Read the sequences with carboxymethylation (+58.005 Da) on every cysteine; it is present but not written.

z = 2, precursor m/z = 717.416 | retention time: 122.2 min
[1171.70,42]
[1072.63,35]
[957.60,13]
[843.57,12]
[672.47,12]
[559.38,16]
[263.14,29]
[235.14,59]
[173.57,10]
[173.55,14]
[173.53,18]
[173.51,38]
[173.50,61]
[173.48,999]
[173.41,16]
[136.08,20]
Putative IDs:
1) VYVDDGLISLLVK - 90%
Elemental formula: C67H112N14O20; Explained intensity: 16%; Observed mass: 1432.817 Da
Marked peaks: imm. Y = 136.08, a2 = 235.14, b2 = 263.14, y5 = 559.38, y6 = 672.47, y9 = 957.60, y10 = 1072.63, y11 = 1171.70

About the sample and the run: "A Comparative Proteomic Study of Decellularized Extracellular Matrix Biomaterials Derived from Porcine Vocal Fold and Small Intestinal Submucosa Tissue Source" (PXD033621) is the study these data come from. This sample is of Sus scrofa origin. Conditions of this sample: material: vocal fold; treatment: native (not decellularized). The digesting enzyme was trypsin. Spectra were acquired on Orbitrap Fusion.